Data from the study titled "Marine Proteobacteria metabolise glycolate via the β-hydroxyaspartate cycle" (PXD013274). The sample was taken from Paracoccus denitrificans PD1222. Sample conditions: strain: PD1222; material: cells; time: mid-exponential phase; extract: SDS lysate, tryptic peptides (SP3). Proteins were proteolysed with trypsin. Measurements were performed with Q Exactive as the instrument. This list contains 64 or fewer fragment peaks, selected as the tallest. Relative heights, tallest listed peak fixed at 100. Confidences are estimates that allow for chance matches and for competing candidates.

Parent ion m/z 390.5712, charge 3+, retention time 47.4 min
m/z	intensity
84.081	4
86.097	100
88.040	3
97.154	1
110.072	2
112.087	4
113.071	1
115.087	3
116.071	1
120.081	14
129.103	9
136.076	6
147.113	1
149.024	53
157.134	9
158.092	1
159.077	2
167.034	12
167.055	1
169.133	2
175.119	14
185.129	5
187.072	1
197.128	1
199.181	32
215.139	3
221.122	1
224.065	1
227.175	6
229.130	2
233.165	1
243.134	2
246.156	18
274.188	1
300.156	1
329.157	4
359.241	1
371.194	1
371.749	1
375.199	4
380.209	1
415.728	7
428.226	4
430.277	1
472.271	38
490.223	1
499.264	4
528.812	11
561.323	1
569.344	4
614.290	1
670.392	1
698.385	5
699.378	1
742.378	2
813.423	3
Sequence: LILAIRDEAR
Confidence in the match: 99%
Precursor mass error: -0.9 ppm | Cleavages seen: 8 of 9 | Source protein: Cobaltochelatase CobN subunit (Pden_2532, A1B525) | Taxon: Paracoccus denitrificans | Neutral mass: 1168.692 Da | Order not shown by the fragments: I5-R6
Labelled peaks:
86.10,Imm-L/I
472.27,y8++
199.18,a2
246.16,y2
175.12,y1
528.81,y9++
157.13,int. LA-CO
415.73,y7++
227.18,b2
185.13,int. LA
112.09,Imm-R-NH3
375.20,y3
813.42,y7-NH3
88.04,Imm-D
229.13,y2-NH3
742.38,y6-NH3
158.09,y1-NH3
490.22,y4
380.21,y6++